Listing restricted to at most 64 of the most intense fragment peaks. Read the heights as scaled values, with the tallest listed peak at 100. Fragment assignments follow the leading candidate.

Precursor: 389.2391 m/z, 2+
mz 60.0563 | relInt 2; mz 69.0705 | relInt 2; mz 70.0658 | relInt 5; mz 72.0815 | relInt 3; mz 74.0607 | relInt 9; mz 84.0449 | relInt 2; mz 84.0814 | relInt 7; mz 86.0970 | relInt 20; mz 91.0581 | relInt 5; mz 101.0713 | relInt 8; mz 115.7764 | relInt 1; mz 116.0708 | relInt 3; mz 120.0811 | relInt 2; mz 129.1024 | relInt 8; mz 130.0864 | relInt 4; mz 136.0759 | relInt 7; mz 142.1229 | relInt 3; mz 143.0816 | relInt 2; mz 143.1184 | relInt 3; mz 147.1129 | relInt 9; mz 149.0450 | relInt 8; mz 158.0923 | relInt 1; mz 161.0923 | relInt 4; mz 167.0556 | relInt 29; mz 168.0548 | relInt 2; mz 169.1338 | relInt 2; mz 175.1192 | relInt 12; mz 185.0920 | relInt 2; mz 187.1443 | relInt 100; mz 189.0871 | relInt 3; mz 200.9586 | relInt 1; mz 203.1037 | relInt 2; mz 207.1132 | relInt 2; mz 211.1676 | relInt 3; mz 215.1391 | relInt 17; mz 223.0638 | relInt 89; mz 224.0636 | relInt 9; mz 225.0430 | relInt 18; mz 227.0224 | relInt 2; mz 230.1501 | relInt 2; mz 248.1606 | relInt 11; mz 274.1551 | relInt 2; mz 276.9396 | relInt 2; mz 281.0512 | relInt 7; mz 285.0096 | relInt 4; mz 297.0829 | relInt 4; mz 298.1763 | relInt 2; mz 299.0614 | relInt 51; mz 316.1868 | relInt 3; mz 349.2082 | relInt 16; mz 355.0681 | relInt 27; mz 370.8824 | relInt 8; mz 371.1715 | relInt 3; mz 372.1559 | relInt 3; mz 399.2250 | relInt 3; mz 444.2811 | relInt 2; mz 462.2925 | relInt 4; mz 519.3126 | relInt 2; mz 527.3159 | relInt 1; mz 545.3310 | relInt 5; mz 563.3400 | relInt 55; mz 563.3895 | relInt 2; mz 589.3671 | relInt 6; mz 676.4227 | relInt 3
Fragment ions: a(1) at 74.0607 | imm(K-NH3) at 84.0814 | imm(L/I) at 86.0970 | y(1)-H2O at 129.1024 | y(1)-NH3 at 130.0864 | y(1) at 147.1129 | int(TT-H2O) at 185.0920 | a(2) at 187.1443 | int(TT) at 203.1037 | b(2) at 215.1391 | y(2)-H2O at 230.1501 | y(2) at 248.1606 | b(3)-H2O at 298.1763 | b(3) at 316.1868 | y(3) at 349.2082 | y(4)-H2O at 444.2811 | y(4) at 462.2925 | y(5)-H2O at 545.3310 | y(5) at 563.3400 | y(6) at 676.4227
Best match: TITLTTK
ID confidence: confident
Mods: none; Chemical formula: C34H64N8O12; Explained intensity: 44%; Bonds covered: 6 of 6; Source protein: Uncharacterized protein (NVIE_016740, A0A060HS03); Location: 750-756; Neutral mass: 776.464 Da; Peptide ends: one end was not made by the enzyme; Order not fixed by the main ion series: none

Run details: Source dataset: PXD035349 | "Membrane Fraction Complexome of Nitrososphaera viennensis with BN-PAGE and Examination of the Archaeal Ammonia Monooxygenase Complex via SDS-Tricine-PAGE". Species sampled: Nitrososphaera viennensis EN76. Sample details: strain: EN76; material: membrane fraction; medium: freshwater medium with ammonium chloride and pyruvate; setting: continuous bioreactor culture; extract: n-dodecyl-beta-D-maltoside solubilised membrane proteins, gel bands. Enzyme: trypsin. Spectra were acquired on Q Exactive HF. Charge deconvolution was applied to those fragments whose charge was readable.